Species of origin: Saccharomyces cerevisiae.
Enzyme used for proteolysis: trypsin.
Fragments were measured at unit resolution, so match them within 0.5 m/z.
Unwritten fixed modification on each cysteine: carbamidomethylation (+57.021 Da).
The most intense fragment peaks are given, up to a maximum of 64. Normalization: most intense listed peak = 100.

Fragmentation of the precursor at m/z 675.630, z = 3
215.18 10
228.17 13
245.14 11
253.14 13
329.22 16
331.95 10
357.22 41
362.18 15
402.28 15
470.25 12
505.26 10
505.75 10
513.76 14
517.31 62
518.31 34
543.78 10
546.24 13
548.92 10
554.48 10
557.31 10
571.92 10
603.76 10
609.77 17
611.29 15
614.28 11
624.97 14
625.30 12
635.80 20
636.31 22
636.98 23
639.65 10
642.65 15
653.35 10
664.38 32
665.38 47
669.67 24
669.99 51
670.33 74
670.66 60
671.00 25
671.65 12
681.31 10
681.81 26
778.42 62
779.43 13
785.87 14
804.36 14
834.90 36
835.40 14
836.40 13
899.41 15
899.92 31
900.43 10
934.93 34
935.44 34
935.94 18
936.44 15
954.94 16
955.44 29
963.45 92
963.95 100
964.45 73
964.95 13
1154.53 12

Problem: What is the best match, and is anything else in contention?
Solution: VGAEVDHYESCNFDINR
Posterior probability: 0.99

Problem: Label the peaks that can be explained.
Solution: 963.45 [y16++], 517.31 [y4], 778.42 [y6], 669.99 [precursor-H2O+++], 357.22 [b4], 834.90 [y13++], 934.93 [y15++], 664.38 [y5], 329.22 [a4], 899.41 [y14++], 402.28 [y3], 779.43 [y6 isotope], 228.17 [b3], 1154.53 [y9], 681.31 [b12++]

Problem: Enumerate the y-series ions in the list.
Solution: y3, y4, y5, y6, y9, y13, y14, y15 and y16.

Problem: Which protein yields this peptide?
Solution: Carboxypeptidase Y (PRC1, P00729), residues 399 to 415.